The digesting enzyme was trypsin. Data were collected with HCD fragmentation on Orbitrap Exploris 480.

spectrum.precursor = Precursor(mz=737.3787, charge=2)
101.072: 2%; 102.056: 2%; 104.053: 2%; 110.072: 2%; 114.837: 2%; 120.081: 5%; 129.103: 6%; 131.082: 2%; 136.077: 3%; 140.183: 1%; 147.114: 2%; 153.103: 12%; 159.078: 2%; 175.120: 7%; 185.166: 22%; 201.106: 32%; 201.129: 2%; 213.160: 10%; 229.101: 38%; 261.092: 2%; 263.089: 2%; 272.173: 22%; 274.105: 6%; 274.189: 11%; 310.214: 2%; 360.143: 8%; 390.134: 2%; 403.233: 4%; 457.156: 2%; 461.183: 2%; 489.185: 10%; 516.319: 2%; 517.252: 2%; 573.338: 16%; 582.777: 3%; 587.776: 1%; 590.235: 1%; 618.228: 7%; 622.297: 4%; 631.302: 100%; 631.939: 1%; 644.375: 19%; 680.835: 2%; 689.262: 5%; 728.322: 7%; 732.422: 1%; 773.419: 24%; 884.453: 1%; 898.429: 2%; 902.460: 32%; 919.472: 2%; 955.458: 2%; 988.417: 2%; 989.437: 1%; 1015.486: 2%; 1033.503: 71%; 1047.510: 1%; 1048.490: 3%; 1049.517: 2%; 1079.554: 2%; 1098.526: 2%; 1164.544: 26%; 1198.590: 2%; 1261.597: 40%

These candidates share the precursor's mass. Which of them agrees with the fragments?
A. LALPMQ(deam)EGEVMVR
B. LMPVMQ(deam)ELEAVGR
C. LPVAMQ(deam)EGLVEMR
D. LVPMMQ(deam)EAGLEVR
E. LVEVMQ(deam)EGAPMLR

Answer: D (LVPMMQ(deam)EAGLEVR). Per candidate, the matched b and y ions number 3 for A, 7 for B, 5 for C, 17 for D and 6 for E.

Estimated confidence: very high
Labelled peaks: 175.120 = y1; 274.189 = y2; 403.233 = y3; 516.319 = y4; 573.338 = y5; 644.375 = y6; 773.419 = y7; 902.460 = y8; 1033.503 = y9; 517.252 = y9^2; 1164.544 = y10; 582.777 = y10^2; 1261.597 = y11; 631.302 = y11^2; 680.835 = y12^2; 213.160 = b2; 310.214 = b3; 884.453 = y8-18; 1015.486 = y9-18; 622.297 = y11-18^2; 185.166 = a2; 201.106 = internal PM-28; 229.101 = internal PM; 261.092 = internal MQ(deam); 263.089 = internal MM; 360.143 = internal PMM; 390.134 = internal MQ(deam)E; 489.185 = internal PMMQ(deam); 618.228 = internal PMMQ(deam)E; 689.262 = internal PMMQ(deam)EA; 102.056 = immonium E; 104.053 = immonium M